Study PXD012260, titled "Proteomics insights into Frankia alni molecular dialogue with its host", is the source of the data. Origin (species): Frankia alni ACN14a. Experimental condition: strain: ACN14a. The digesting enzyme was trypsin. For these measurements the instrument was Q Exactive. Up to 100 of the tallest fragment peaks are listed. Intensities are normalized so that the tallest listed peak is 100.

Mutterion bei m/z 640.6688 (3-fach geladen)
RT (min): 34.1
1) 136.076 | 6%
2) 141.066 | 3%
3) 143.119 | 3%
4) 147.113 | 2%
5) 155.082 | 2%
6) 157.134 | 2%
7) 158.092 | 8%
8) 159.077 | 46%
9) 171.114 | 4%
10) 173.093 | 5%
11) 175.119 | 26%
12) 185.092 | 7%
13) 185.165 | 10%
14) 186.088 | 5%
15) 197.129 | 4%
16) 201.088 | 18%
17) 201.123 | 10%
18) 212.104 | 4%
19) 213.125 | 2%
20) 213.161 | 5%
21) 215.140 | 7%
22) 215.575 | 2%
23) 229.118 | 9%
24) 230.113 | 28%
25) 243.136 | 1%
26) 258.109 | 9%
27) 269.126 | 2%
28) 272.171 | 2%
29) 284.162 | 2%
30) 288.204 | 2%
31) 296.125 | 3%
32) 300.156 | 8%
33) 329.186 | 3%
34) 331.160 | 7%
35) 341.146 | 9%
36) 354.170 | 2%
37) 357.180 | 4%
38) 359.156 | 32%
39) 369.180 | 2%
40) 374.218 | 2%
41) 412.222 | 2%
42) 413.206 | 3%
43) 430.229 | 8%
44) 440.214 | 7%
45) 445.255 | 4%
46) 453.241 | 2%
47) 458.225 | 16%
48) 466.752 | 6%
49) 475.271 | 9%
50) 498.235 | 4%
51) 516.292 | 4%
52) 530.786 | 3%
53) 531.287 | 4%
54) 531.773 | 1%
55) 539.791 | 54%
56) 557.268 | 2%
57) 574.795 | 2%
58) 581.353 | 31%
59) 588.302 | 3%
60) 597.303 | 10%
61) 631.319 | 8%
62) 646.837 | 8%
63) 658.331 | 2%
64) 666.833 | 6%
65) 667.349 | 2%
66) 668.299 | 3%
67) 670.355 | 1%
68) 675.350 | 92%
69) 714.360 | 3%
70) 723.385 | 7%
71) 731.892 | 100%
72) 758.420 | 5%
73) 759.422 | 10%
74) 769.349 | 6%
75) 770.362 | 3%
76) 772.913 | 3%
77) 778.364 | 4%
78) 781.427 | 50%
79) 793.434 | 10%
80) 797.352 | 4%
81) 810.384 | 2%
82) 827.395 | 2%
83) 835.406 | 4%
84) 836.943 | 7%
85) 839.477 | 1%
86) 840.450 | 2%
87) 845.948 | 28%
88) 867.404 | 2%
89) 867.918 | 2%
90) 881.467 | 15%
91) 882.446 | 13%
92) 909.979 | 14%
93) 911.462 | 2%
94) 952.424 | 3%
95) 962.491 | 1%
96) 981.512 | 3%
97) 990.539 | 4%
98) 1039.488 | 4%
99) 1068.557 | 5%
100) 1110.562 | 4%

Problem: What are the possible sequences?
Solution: TGAEVIGVDERPDGVHLR (99%)

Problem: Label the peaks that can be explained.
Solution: b2-H2O (141.066) | int(IG-CO) (143.119) | y1-NH3 (158.092) | b2 (159.077) | int(IG) (171.114) | int(AE-CO) (173.093) | y1 (175.119) | int(VI-CO) (185.165) | int(AE) (201.088) | int(EV-CO) (201.123) | b3-H2O (212.104) | int(VI) (213.161) | int(EV) (229.118) | b3 (230.113) | int(GAE) (258.109) | y2 (288.204) | int(AEV) (300.156) | a4 (331.160) | b4-H2O (341.146) | int(GAEV) (357.180) | b4 (359.156) | int(PDGV) (369.180) | a5 (430.229) | b5-H2O (440.214) | b5 (458.225) | y8-NH3^2+ (466.752) | y8^2+ (475.271) | int(DERP) (498.235) | y9-H2O^2+ (530.786) | y9-H2O^2+ 13C (531.287) | y9^2+ (539.791) | y5 (581.353) | y10-H2O^2+ (588.302) | y10^2+ (597.303) | y11^2+ (646.837) | y12-NH3^2+ (666.833) | y12^2+ (675.350) | y13-NH3^2+ (723.385) | y13^2+ (731.892) | y14-NH3^2+ (772.913) | y14^2+ (781.427) | y7 (793.434) | y15-H2O^2+ (836.943) | y15^2+ (845.948) | y16^2+ (881.467) | y17^2+ (909.979)

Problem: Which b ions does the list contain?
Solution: b2, b3, b4 and b5.

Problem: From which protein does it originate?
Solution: Enzyme putative FAD/NAD(P)-binding domain (FRAAL4528, Q0RH63), residues 138 to 155.

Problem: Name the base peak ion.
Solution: You are looking at y13^2+ at m/z 731.892, which corresponds to the last 13 residues (IGVDERPDGVHLR), charge 2+.